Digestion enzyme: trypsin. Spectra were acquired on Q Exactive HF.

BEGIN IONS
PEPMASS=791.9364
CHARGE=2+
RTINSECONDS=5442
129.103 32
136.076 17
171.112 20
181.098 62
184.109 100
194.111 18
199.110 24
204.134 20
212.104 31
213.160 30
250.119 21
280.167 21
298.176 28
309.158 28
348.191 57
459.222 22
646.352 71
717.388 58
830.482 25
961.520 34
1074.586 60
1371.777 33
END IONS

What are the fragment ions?
y1-H2O+	129.10
internal-GL	171.11
internal-PT-H2O	181.10
a2+	184.11
internal-PT	199.11
y2+	204.13
b2+	212.10
internal-VI	213.16
internal-PTV-H2O	280.17
internal-PTV	298.18
b3+	309.16
y4+	348.19
y5-NH3+	459.22
y7+	646.35
y8+	717.39
y9+	830.48
y10+	961.52
y11+	1074.59
y14+	1371.78

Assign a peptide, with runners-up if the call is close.
  NPPTVIMLAGLQGSGK	99%

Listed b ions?
b2 and b3.

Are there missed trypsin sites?
None present.

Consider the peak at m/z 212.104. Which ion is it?
m/z 212.104 is b2+: the first 2 residues (NP), charge 1+.